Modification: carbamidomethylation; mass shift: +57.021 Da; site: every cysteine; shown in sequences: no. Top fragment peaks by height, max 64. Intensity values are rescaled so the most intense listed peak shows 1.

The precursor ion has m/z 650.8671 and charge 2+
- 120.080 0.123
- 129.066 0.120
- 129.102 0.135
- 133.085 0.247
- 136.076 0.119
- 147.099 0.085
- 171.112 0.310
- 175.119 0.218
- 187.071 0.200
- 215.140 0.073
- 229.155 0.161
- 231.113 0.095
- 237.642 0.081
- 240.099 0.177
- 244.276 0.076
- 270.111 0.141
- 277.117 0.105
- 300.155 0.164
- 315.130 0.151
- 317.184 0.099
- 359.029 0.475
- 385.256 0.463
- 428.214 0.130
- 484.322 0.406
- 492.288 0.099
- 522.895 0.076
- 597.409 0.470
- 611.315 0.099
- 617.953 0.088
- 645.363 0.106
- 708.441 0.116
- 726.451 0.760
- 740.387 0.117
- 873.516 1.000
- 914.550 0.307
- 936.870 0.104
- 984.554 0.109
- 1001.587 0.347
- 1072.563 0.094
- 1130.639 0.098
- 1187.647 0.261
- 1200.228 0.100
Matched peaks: y2 +PL = 229.155, y3 +R = 385.256, y4 +V = 484.322, y5 +L = 597.409, y6 +E = 726.451, y7 +F = 873.516, y8 +Q = 1001.587, y9 +E = 1130.639, y10 +G = 1187.647, b2 +LG = 171.112, b3 +E = 300.155, b4 +Q = 428.214, b9 = 1072.563, y6-18 = 708.441, y8-17 = 984.554, y8-18(2+) = 492.288, internal-GE = 187.071, internal-FE = 277.117, internal-GEQ = 315.130, imm(F) = 120.080
Best hit: LGEQFELVRPL
P(correct): 0.99
Mods: none
Chemical formula: C60H97N15O17
Matched intensity: 64%
Bond coverage: 9 of 10
Measured neutral mass: 1299.720 Da
Residues the ladder does not order: P10-L11

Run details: The digestion used trypsin. Run on Q Exactive HF, fragmented with HCD.